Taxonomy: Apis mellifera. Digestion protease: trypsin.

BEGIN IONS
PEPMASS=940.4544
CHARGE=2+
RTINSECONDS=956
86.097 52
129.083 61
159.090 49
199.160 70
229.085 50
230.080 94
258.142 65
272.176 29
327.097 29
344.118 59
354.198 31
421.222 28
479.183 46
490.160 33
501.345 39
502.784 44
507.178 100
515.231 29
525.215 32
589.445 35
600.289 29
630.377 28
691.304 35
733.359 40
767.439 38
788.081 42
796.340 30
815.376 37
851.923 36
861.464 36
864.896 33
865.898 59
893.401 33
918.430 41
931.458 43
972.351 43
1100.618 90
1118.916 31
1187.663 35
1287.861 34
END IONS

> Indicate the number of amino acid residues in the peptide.
15 residues.

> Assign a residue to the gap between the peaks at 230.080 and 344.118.
The observed gap, 114.038, agrees with the residue mass of asparagine (N), 114.043.

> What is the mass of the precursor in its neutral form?
Take the m/z, subtract 1.00728, multiply what remains by 2, and you get 1878.894 Da.

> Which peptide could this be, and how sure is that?
DNNYWSPHVHELLQK
How sure: 99%

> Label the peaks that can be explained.
immonium L/I = 86.097 | immonium W = 159.090 | b2 = 230.080 | y2-NH3 = 258.142 | b3-NH3 = 327.097 | b3 = 344.118 | internal-SPHV = 421.222 | a4 = 479.183 | b4-NH3 = 490.160 | y4 = 501.345 | b4 = 507.178 | internal-PHVHE = 600.289 | y5 = 630.377 | y6 = 767.439 | parent-H2O²⁺ = 931.458 | y9 = 1100.618 | y10 = 1187.663

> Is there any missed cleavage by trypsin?
No, none.

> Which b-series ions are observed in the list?
b2, b3 and b4.

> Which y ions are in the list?
y4, y5, y6, y9 and y10.